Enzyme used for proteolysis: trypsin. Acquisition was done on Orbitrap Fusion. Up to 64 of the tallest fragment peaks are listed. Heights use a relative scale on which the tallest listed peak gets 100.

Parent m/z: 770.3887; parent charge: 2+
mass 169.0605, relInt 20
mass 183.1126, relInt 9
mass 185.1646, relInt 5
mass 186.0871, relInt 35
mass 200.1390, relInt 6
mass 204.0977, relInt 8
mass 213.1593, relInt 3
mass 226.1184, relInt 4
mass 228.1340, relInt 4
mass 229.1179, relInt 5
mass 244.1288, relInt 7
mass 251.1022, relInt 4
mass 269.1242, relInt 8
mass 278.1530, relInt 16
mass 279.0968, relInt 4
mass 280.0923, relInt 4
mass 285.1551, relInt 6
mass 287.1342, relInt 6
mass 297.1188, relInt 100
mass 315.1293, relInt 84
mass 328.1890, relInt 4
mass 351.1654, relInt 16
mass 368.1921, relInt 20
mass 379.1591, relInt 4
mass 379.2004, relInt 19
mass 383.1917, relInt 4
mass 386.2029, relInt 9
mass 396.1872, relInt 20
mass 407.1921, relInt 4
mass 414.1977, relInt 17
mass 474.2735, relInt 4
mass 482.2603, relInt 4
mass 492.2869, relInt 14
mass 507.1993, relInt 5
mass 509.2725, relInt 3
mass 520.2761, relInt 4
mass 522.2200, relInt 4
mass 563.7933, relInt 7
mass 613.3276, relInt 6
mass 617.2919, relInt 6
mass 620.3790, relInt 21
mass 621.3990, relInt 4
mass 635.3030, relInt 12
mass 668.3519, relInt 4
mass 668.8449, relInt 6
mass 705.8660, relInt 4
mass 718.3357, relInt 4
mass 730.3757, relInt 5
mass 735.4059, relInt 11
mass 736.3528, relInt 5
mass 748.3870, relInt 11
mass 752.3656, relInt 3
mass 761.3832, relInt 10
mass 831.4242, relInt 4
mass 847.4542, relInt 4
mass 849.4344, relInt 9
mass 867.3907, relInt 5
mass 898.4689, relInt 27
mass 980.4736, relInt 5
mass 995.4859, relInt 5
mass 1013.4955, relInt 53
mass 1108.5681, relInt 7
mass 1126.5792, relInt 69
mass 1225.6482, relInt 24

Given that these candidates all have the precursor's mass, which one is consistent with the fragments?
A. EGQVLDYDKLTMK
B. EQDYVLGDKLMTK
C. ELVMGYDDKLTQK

Chosen: A (EGQVLDYDKLTMK).

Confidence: firm
Peak assignments: 169.0605 -> b2-H2O, 185.1646 -> VL-CO internal, 186.0871 -> GQ internal, 200.1390 -> QV-CO internal, 213.1593 -> VL internal, 228.1340 -> QV internal, 229.1179 -> LD internal, 244.1288 -> DK internal, 251.1022 -> DY-CO internal, 278.1530 -> y2, 279.0968 -> DY internal, 285.1551 -> GQV internal, 287.1342 -> a3, 297.1188 -> b3-H2O, 315.1293 -> b3, 328.1890 -> VLD internal, 379.2004 -> y3, 386.2029 -> a4, 396.1872 -> b4-H2O, 407.1921 -> YDK internal, 414.1977 -> b4, 474.2735 -> y4-H2O, 492.2869 -> y4, 509.2725 -> b5-H2O, 520.2761 -> YDKL internal, 522.2200 -> DYDK internal, 563.7933 -> y9++, 613.3276 -> y10++, 620.3790 -> y5, 668.3519 -> y11-H2O++, 668.8449 -> y11-NH3++, 705.8660 -> y12++, 735.4059 -> y6, 761.3832 -> parent-H2O++, 898.4689 -> y7, 995.4859 -> y8-H2O, 1013.4955 -> y8, 1108.5681 -> y9-H2O, 1126.5792 -> y9, 1225.6482 -> y10